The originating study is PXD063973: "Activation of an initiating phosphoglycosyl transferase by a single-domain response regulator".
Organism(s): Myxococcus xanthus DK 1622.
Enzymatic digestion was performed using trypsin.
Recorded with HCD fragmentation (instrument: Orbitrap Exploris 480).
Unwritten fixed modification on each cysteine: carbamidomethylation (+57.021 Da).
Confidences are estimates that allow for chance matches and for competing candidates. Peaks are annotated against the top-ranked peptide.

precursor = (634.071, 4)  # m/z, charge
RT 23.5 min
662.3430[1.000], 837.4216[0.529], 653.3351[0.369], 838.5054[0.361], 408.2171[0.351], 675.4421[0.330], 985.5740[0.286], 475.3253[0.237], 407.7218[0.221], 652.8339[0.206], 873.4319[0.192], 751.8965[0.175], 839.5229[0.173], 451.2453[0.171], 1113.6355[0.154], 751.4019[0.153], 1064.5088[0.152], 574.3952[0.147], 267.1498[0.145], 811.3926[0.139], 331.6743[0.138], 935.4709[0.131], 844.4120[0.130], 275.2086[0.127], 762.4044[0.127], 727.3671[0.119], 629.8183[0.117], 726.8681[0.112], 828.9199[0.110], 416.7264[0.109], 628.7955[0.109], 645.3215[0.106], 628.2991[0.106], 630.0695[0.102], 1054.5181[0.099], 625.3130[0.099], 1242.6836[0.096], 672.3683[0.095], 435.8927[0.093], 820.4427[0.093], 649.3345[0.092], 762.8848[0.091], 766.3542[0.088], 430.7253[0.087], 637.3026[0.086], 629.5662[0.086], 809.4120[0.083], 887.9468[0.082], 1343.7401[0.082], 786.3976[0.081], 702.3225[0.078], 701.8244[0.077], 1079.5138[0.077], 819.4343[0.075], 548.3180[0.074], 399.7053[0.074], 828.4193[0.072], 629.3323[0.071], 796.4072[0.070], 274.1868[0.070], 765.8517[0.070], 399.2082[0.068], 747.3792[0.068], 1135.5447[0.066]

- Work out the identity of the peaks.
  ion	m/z
a2	267.1498
y2	275.2086
b5++	331.6743
b7++	430.7253
b3	451.2453
y4	475.3253
y9-H2O++	548.3180
y5	574.3952
parent-H2O++++	629.5662
parent-NH3++++	629.8183
parent-NH3++++ isotope	630.0695
b12-H2O++	637.3026
b5-NH3	645.3215
b5	662.3430
y11++	672.3683
y6	675.4421
b13-H2O++	701.8244
b13-NH3++	702.3225
y13++	751.4019
b14-H2O++	765.8517
b14-NH3++	766.3542
y15-H2O++	828.4193
y15-NH3++	828.9199
y15++	837.4216
y7	838.5054
y16++	887.9468
y8	985.5740
y9	1113.6355
y10	1242.6836
y11	1343.7401

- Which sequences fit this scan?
  * FFRPNPTGDGTTEQFYTVSIKK (near certain, 99%)

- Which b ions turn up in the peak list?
  b3, b5 and b7.

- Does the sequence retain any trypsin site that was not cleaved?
  The count is 1, after K21.

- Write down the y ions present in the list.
  y2, y4, y5, y6, y7, y8, y9, y10, y11, y13, y15 and y16.

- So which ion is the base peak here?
  The ion b5 gives the peak at m/z 662.3430; it corresponds to the first 5 residues (FFRPN), charge 1+.